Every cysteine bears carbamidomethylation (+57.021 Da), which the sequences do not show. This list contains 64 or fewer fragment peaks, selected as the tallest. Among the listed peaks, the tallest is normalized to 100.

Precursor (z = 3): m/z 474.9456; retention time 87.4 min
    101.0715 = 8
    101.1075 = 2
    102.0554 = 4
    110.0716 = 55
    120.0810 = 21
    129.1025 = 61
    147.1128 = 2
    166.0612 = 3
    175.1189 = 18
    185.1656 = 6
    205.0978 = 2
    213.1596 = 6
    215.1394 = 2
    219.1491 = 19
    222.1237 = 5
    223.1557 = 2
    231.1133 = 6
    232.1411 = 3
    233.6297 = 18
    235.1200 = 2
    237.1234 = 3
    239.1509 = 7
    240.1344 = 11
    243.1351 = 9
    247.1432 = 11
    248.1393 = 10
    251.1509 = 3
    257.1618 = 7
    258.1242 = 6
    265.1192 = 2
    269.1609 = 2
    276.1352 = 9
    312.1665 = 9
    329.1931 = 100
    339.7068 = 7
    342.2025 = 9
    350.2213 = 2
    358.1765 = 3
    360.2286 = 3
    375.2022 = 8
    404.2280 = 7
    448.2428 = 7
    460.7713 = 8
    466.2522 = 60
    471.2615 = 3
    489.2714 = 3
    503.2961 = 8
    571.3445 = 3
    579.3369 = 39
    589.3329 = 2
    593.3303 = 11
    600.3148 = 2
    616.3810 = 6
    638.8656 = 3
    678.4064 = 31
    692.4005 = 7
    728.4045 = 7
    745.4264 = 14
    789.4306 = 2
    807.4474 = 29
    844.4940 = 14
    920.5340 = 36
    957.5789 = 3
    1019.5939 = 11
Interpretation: KQFVLEVLHPGR
Confidence: fair
Also possible: KQFVLEVIHPGR - speculative
The sequence fits with Ile and with Leu.
Annotated peaks, assuming the first:
101.0715 immonium Q
101.1075 a1
102.0554 immonium E
110.0716 immonium H
120.0810 b2-H2O++
175.1189 y1
185.1656 int VL-CO
213.1596 int VL
215.1394 int LE-CO
219.1491 int FV-CO
223.1557 int LH-CO
232.1411 y2
233.6297 y4++
235.1200 int HP
239.1509 b2-H2O
240.1344 b2-NH3
243.1351 int LE
247.1432 int FV
248.1393 int QF-CO
251.1509 int LH
257.1618 b2
276.1352 int QF
312.1665 y3-NH3
329.1931 y3
339.7068 y6++
342.2025 int VLE
350.2213 int VLH
360.2286 int FVL
375.2022 int QFV
404.2280 b3
448.2428 y4-H2O
460.7713 y8++
466.2522 y4
489.2714 int FVLE
503.2961 b4
579.3369 y5
616.3810 b5
638.8656 y11-H2O++
678.4064 y6
728.4045 b6-NH3
745.4264 b6
789.4306 y7-H2O
807.4474 y7
844.4940 b7
920.5340 y8
957.5789 b8
1019.5939 y9

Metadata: Digestion: trypsin. Instrument of acquisition: Q Exactive.